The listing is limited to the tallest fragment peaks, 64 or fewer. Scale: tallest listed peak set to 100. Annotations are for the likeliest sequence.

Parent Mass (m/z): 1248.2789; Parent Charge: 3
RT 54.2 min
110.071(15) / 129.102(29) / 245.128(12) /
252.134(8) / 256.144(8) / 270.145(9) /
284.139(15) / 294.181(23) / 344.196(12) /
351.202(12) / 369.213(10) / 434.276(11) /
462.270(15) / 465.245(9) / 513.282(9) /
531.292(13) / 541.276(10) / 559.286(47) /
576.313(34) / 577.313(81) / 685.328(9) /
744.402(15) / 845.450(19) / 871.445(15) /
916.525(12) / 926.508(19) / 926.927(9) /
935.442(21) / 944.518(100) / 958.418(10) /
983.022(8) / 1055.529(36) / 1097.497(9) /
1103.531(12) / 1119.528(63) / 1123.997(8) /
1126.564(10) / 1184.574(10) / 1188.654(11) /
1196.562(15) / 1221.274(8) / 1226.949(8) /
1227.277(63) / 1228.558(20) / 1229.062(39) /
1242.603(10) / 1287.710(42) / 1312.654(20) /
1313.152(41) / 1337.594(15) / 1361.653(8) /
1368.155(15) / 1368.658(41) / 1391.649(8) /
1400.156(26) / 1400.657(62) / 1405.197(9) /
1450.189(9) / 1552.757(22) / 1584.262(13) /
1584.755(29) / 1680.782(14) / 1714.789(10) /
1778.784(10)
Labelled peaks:
y2	294.181
y4	577.313
y7	935.442
y9	1119.528
y11	1361.653
y15	1778.784
y16 2+	958.418
y21 2+	1228.558
y24 2+	1400.156
y28 2+	1584.262
b4	462.270
b5	576.313
b7	744.402
b8	845.450
b9	944.518
b12	1287.710
b18 2+	983.022
b24 2+	1312.654
y1-H2O	129.102
y7-CH4SO	871.445
y9-CH4SO	1055.529
y10-CH4SO	1184.574
y15-CH4SO	1714.789
y21-CH4SO 2+	1196.562
y24-CH4SO 2+	1368.155
y24-NH3 2+	1391.649
b5-NH3	559.286
b9-H2O	926.508
a4	434.276
a9	916.525
parent-CH4SO 3+	1226.949
parent-NH3 3+	1242.603
PF internal	245.128
PAT-H2O internal	252.134
PW-CO internal	256.144
PAT internal	270.145
PW internal	284.139
VPF internal	344.196
PATV internal	369.213
PISGW internal	541.276
imm(H)	110.071
y21 2+ isotope	1229.062
b24 2+ isotope	1313.152
y24-CH4SO 2+ isotope	1368.658
y24 2+ isotope	1400.657
y28 2+ isotope	1584.755
Hits:
  KIGYNPATVPFVPISGWHGDNMLEPSPNM(+15.99)PWFK | 0.90
Elemental formula: C175H252N42O46S2 | Error: +1.0 ppm | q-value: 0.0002 | Organism: Homo sapiens | Observed mass: 3741.815 Da | Stretches of unproven order: K1-Y4, P6-A7, P10-V12, P13-W17, G19-M22, L23-E24, P25-S26, P27-M29, P30-W31, F32-K33

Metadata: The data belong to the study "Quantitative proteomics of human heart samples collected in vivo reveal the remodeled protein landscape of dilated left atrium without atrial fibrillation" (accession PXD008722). Biological source: Homo sapiens. Sample conditions: material: right atrium biopsy; clinical group: mitral valve regurgitation; fraction: 5. The protein sample was treated with trypsin for digestion. Fragmentation was carried out by HCD, with Q Exactive as the instrument.